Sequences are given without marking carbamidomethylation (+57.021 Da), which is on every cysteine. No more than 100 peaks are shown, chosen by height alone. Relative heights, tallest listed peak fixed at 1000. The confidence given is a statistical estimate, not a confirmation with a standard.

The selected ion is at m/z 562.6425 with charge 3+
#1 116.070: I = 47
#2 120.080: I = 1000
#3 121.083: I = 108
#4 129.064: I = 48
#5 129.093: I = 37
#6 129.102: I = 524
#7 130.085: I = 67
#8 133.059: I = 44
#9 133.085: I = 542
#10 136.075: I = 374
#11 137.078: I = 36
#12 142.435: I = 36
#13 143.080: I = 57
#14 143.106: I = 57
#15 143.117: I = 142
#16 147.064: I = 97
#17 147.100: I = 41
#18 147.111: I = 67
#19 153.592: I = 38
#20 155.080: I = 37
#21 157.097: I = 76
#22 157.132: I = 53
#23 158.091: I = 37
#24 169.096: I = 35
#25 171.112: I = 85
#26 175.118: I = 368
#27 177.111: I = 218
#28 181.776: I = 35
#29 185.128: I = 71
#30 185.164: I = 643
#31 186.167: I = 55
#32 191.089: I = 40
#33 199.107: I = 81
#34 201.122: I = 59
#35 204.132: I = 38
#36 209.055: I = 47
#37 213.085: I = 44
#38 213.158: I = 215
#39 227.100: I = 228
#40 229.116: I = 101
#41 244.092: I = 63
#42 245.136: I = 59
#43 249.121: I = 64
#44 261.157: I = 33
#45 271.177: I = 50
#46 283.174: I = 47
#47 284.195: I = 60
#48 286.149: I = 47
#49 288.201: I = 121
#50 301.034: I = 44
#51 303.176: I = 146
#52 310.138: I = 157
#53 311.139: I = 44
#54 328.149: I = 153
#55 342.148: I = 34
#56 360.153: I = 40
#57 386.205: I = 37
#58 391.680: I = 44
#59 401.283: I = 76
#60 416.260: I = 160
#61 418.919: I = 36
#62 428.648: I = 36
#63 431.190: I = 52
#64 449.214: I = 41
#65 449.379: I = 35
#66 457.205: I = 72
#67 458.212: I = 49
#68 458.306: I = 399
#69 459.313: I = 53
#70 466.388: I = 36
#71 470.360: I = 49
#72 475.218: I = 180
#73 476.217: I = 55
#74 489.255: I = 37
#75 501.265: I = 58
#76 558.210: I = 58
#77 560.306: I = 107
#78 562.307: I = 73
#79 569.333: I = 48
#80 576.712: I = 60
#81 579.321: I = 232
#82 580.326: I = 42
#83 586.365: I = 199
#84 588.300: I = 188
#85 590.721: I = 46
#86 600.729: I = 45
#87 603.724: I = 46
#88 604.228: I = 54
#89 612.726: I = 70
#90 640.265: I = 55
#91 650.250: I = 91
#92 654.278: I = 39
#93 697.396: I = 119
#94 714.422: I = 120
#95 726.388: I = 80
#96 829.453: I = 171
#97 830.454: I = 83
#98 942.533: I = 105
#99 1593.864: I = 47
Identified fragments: 175.118 y_1; 288.201 y_2; 401.283 y_3; 458.306 y_4; 586.365 y_5; 714.422 y_6; 829.453 y_7; 942.533 y_8; 157.097 b_2; 158.091 y_1-NH3; 271.177 y_2-NH3; 569.333 y_5-NH3; 697.396 y_6-NH3; 129.102 a_2; 284.195 internal-GII; 310.138 internal-PET-H2O; 328.149 internal-PET; 475.218 internal-PETF; 588.300 internal-PETFI; 120.080 imm F; 121.083 imm F+i; 311.139 internal-PET-H2O+i; 459.313 y_4+i; 476.217 internal-PETF+i; 830.454 y_7+i
Call: GVPETFIIDQQGIIR - near certain, 99%
Modified residues: none; Calculated monoisotopic mass: 1684.9148 Da; Mass error: -5.4 ppm; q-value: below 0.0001; Species: Nitrospira moscoviensis; Measured neutral mass: 1684.906 Da

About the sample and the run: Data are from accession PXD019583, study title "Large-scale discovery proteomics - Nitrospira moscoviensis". The analysed material came from Nitrospira moscoviensis. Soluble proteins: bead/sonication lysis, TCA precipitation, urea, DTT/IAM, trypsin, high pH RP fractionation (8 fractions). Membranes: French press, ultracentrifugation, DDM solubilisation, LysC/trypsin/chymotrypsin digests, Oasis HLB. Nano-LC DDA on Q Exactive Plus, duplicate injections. Sample details: run type: fraction series; strain: M-1; genome: NZ_CP011801.1; material: cells; medium: NOB mineral salts medium with nitrite; setting: membrane bioreactor, steady state; extract: soluble protein fraction, high pH reversed-phase fractionated; fraction: high pH fraction 6. The peptides come from proteins digested with trypsin.